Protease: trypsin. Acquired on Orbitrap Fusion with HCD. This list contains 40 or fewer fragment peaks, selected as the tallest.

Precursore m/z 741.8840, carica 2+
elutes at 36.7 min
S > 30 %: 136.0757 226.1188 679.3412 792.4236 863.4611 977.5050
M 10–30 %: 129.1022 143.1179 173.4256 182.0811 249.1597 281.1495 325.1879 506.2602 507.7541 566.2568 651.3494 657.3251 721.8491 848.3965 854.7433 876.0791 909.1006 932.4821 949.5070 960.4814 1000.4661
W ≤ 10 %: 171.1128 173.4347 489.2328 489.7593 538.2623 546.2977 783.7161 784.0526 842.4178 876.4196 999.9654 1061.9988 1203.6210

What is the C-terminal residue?
Tyrosine, i.e. Y.

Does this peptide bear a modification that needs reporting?
No.

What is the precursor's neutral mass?
1481.753 Da [(m/z − 1.00728) × 2].

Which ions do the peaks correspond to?
182.0811 is y1, 281.1495 is y2, 506.2602 is y4, 171.1128 is b2, 566.2568 is b5, 679.3412 is b6, 792.4236 is b7, 863.4611 is b8, 977.5050 is b9, 651.3494 is b12^2, 489.2328 is y4-NH3, 960.4814 is b9-NH3, 143.1179 is a2, 538.2623 is a5, 949.5070 is a9, 226.1188 is int(PQ), 325.1879 is int(PQV), 136.0757 is imm Y

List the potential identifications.
1. AVEEHLIANPQVY	99%